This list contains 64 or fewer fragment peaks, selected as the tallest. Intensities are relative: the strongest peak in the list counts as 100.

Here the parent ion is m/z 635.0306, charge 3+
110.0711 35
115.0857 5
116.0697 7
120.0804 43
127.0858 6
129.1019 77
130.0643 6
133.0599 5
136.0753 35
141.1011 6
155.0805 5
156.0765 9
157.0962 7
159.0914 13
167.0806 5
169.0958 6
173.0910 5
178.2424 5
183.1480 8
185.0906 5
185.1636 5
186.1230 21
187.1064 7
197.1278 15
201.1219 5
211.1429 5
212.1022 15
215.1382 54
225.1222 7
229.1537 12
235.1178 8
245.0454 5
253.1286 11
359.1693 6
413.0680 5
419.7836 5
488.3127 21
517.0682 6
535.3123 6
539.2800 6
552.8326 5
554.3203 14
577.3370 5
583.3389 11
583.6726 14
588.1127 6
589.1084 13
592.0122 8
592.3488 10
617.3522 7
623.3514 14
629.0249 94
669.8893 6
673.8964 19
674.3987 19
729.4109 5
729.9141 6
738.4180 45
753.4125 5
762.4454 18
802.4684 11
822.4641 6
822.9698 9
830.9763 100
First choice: EIGKELEELRARLLPH 99%
Modifications: none | Elemental formula: C84H143N25O25 | Theoretical neutral mass: 1902.0687 Da | Matched intensity: 57% | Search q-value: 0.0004 | Taxon: Homo sapiens | Measured neutral mass: 1902.070 Da
Annotated peaks: 110.0711 Imm-H, 156.0765 y1, 183.1480 internal LP-28, 186.1230 internal GK, 211.1429 internal LP, 215.1382 a2, 225.1222 b2-18, 235.1178 y2-18, 253.1286 y2, 488.3127 y8^2+, 535.3123 y13^3+, 539.2800 b5-18, 552.8326 y9^2+, 554.3203 y14^3+, 592.0122 y15^3+, 592.3488 y15^3+ isotope, 617.3522 y10^2+, 629.0249 parent-18^3+, 673.8964 y11^2+, 674.3987 y11^2+ isotope, 729.4109 y12-18^2+, 729.9141 y12-18^2+ isotope, 738.4180 y12^2+, 802.4684 y13^2+, 822.4641 y14-17^2+, 822.9698 y14-17^2+ isotope, 830.9763 y14^2+

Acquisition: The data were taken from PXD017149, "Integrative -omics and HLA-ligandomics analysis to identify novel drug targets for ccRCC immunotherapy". This sample is of Homo sapiens origin. Sample details: material: tumor tissue; clinical group: clear cell renal cell carcinoma; extract: HLA class II peptides (Tü39 and L243 immunoprecipitation). The peptides went into the measurement without being digested by a protease. MS instrument: LTQ Orbitrap | fragmentation: HCD.